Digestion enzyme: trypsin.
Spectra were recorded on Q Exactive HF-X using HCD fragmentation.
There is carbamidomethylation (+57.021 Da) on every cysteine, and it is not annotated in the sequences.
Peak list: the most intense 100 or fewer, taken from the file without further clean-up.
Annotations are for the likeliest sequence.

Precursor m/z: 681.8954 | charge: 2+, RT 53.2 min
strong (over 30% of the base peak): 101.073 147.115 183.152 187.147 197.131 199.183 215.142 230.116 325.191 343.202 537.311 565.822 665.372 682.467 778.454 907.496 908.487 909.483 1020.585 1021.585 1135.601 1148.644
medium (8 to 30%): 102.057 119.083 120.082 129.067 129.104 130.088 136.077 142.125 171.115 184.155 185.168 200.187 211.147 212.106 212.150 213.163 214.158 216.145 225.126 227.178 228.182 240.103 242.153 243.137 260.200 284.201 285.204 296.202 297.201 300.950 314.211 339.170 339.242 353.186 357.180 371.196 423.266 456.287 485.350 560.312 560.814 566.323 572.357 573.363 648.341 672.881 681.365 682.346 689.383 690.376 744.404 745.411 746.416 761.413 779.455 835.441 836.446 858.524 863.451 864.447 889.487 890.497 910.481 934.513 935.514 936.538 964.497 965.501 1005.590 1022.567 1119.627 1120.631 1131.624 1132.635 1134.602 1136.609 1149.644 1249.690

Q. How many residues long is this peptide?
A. The peptide is 11 residues long.

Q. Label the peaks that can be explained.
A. 147.115 -> y1 +K, 260.200 -> y2 +L, 423.266 -> y3 +Y, 537.311 -> y4 +N, 665.372 -> y5 +Q, 778.454 -> y6 +L, 907.496 -> y7 +E, 1020.585 -> y8 +L, 1148.644 -> y9 +Q, 1249.690 -> y10 +T, 215.142 -> b2 +LT, 343.202 -> b3 +Q, 456.287 -> b4 +L, 129.104 -> y1-H2O, 130.088 -> y1-NH3, 648.341 -> y5-NH3, 889.487 -> y7-H2O, 1131.624 -> y9-NH3, 565.822 -> y9-H2O^2, 197.131 -> b2-H2O, 325.191 -> b3-H2O, 187.147 -> a2, 212.106 -> internal TQ-H2O, 214.158 -> internal QL-CO, 225.126 -> internal LE-H2O, 230.116 -> internal TQ, 242.153 -> internal QL, 243.137 -> internal LE, 353.186 -> internal QLE-H2O, 371.196 -> internal QLE, 101.073 -> imm. Q, 102.057 -> imm. E, 136.077 -> imm. Y, 216.145 -> b2 13C, 566.323 -> y9-H2O^2 13C, 779.455 -> y6 13C, 1021.585 -> y8 13C, 1132.635 -> y9-NH3 13C, 1149.644 -> y9 13C

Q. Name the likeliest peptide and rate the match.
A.
  LTQLELQNYLK: 99%
Likely co-fragmented peptide: IVTIVGFGAEQVK, charge 2, m/z 680.91; its peaks: 213.163 -> b2, 314.211 -> b3, 835.441 -> y8, 858.524 -> b9, 934.513 -> y9